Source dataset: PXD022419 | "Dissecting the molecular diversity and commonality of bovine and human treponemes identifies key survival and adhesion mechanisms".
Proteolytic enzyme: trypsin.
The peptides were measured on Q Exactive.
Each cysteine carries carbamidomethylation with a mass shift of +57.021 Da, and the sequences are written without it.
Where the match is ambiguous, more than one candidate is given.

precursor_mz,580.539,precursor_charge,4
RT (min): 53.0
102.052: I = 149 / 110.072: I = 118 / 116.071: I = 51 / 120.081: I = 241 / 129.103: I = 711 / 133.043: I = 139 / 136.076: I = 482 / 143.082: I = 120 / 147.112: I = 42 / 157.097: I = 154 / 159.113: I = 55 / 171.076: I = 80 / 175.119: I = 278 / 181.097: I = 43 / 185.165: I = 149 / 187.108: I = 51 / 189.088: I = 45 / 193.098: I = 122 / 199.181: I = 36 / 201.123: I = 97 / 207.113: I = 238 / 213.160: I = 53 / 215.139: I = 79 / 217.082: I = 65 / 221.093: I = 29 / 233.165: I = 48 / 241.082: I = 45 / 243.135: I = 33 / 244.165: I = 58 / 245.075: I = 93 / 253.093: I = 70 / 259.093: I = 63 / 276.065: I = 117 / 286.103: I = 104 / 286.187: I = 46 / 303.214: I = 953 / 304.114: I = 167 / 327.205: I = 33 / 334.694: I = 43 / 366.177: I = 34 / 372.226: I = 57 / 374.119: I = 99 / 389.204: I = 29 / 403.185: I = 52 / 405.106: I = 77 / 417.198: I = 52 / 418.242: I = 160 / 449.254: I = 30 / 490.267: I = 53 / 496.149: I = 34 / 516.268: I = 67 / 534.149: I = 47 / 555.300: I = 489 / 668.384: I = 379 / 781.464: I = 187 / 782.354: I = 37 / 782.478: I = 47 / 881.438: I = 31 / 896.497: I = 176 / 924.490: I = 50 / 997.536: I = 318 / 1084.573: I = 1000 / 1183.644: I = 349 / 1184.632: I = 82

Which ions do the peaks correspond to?
y1 at 175.12 | y2 at 303.21 | y3 at 418.24 | y4 at 555.30 | y5 at 668.38 | y5 2+ at 334.69 | y6 at 781.46 | y7 at 896.50 | y8 at 997.54 | y9 at 1084.57 | y10 at 1183.64 | b2 at 157.10 | b4 at 327.21 | b5 at 490.27 | y2-NH3 at 286.19 | a2 at 129.10 | int VS-CO at 159.11 | int ST-H2O at 171.08 | int VL-CO at 185.17 | int VS at 187.11 | int ST at 189.09 | int GY-CO at 193.10 | int VL at 213.16 | int EI-CO at 215.14 | int TD at 217.08 | int GY at 221.09 | int EE-H2O at 241.08 | int EI at 243.14 | int DE at 245.08 | int HD at 253.09 | int EE at 259.09 | int CD at 276.07 | int STD-H2O at 286.10 | int STD at 304.11 | int IHD at 366.18 | int DEE at 374.12 | int VSTD at 403.19 | int CDE at 405.11 | int STDI at 417.20 | int GYCD at 496.15 | int CDEE at 534.15 | imm(H) at 110.07 | imm(C(cam)) at 133.04 | imm(Y) at 136.08

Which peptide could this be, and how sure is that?
GVLGYCDEEIVSTDIIHDKR - firm

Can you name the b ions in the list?
b2, b4 and b5.

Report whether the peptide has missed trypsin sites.
1: after K19.

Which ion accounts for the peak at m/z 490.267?
m/z 490.267 is assigned as b5, that is, the first 5 residues (GVLGY), charge 1+.

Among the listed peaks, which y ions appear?
y1, y2, y3, y4, y5, y6, y7, y8, y9 and y10.